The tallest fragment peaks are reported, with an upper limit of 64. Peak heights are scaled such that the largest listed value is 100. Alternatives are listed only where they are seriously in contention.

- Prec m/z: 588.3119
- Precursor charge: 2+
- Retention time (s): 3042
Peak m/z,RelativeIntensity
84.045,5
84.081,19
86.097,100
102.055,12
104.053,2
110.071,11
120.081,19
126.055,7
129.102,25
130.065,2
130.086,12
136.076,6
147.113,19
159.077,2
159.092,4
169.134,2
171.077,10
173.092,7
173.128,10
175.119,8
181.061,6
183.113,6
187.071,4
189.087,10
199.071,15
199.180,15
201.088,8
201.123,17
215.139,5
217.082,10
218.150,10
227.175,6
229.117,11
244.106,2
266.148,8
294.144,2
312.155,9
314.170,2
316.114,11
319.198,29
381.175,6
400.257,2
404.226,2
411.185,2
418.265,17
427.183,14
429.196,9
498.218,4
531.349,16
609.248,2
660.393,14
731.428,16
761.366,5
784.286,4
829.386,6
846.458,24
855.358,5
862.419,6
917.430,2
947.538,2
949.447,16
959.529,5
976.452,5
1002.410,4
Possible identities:
1) LLSTGNWTAGR [98%]
Elemental formula: C51H82N16O16 | Calculated mass: 1174.6095 Da | Mass error: -0.2 ppm | Bonds covered: 5 of 10 | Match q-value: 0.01 | Protein's organism: Dreissena polymorpha | Measured neutral mass: 1174.609 Da
Assigned peaks: 175.119 y1 | 404.226 y4 | 761.366 y7 | 862.419 y8 | 949.447 y9 | 227.175 b2 | 199.180 a2 | 86.097 imm. L/I | 159.092 imm. W

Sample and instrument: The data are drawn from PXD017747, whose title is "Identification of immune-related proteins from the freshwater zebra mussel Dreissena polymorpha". Sample source (organism): Dreissena polymorpha. The peptides come from proteins digested with trypsin. Recorded on Q Exactive HF.